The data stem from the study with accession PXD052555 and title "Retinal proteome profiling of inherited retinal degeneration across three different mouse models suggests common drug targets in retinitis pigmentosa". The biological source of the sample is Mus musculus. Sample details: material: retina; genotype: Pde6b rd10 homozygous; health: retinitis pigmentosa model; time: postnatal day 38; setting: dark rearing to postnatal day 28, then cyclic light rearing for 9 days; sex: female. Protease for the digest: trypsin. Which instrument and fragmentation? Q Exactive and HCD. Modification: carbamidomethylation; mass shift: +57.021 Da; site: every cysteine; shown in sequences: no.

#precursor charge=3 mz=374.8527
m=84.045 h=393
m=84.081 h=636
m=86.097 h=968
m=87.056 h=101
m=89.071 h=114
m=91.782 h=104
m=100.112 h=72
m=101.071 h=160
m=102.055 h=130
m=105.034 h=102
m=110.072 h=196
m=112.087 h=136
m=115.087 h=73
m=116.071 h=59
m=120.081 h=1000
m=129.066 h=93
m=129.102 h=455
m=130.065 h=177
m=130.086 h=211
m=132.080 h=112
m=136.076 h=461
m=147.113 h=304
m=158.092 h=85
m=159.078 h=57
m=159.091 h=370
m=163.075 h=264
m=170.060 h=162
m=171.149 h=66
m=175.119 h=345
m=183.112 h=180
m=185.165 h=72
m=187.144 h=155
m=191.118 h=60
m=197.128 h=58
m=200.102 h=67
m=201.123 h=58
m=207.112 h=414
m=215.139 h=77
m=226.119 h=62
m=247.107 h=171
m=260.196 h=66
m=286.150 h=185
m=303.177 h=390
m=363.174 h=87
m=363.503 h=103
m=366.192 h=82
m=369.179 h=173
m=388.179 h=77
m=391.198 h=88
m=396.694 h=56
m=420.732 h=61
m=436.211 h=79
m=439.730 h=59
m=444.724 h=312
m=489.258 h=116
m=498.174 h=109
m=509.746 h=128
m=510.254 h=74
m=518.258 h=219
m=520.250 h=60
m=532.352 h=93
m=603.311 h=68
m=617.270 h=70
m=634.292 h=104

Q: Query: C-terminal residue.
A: That is arginine (R).

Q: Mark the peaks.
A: 175.12 y1 +R | 303.18 y2 +Q | 489.26 y3 +W | 444.72 y6++ +REN | 518.26 y7++ +F | 520.25 b4 | 634.29 b5 +N | 158.09 y1-NH3 | 286.15 y2-NH3 | 436.21 y6-NH3++ | 509.75 y7-NH3++ | 617.27 b5-NH3 | 207.11 a2 | 369.18 prec-NH3+++ | 84.05 Imm-E-H2O | 87.06 Imm-N | 101.07 Imm-Q | 102.06 Imm-E | 112.09 Imm-R-NH3 | 120.08 Imm-F | 159.09 Imm-W

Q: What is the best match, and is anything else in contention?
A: SFRENWQR (0.99)

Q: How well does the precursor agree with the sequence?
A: With a calculated m/z of 374.8528, the error comes to -0.3 ppm.

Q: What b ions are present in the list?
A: b4 and b5.

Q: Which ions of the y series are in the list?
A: y1, y2, y3, y6 and y7.